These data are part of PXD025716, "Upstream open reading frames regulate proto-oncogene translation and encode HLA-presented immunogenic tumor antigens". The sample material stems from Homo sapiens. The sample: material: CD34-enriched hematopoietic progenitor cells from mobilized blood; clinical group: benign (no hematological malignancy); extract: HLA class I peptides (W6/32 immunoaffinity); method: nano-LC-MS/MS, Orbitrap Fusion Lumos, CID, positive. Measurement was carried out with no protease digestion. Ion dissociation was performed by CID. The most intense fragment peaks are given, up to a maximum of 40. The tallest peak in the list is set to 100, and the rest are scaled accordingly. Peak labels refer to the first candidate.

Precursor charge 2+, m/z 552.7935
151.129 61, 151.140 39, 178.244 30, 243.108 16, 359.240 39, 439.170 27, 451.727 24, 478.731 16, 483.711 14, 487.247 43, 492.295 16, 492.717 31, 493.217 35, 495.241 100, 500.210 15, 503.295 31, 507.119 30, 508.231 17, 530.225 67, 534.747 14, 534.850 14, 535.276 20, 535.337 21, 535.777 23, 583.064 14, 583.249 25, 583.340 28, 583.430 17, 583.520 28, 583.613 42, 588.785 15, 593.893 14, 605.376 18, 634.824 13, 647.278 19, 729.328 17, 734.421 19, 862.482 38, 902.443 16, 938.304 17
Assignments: 359.24 = y3 +RAL, 605.38 = y5 +FV, 734.42 = y6 +E, 862.48 = y7 +Q, 243.11 = b2 +NQ, 500.21 = b4 +QE, 647.28 = b5 +F, 902.44 = b7 +VR, 451.73 = b7^2+, 487.25 = b8^2+ +A, 729.33 = b6-NH3, 478.73 = b8-NH3^2+
Plausible peptides:
  NQQEFVRAL: 0.99
Mods: none; Calculated monoisotopic mass: 1103.5724 Da; Mass error: +0.1 ppm; Explained intensity: 26%; Protein match: Small ribosomal subunit protein eS19 (RPS19, P39019); Residues: 10-18; Protein's organism: Homo sapiens; Order not shown by the fragments: N1-Q2